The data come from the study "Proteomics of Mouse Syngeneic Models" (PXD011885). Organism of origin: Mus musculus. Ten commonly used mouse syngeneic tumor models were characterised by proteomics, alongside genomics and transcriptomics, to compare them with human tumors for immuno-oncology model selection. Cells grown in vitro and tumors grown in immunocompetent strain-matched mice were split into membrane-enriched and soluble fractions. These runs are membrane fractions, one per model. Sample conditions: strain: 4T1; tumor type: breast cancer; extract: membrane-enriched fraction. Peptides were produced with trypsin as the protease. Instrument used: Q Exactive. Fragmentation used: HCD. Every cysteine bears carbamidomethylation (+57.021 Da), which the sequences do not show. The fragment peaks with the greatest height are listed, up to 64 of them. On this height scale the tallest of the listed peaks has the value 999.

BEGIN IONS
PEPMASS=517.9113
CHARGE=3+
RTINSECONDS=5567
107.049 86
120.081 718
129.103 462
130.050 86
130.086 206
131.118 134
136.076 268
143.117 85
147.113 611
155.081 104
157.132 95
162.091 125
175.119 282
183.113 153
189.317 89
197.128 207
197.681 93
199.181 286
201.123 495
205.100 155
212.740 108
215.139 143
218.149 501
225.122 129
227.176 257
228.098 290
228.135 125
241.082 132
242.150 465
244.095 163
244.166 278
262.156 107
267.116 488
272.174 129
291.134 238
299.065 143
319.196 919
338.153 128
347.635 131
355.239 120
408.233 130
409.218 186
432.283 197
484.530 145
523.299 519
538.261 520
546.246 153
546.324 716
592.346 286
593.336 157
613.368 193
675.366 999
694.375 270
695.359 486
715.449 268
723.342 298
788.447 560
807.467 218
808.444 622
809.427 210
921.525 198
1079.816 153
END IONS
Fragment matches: y1 147.11, y2 218.15, y3 319.20, y4 432.28, y5 546.32, y6 675.37, y7 788.45, y1-H2O 129.10, y1-NH3 130.09, y2-NH3 201.12, b3-H2O 228.10
Possible sequences:
* GSTMEEELENITAK - 99%
PTMs: none; Calculated monoisotopic mass: 1550.7134 Da; Protein match: Cytosolic phospholipase A2 (Pla2g4a, P47713); Order not fixed by the main ion series: G1-E7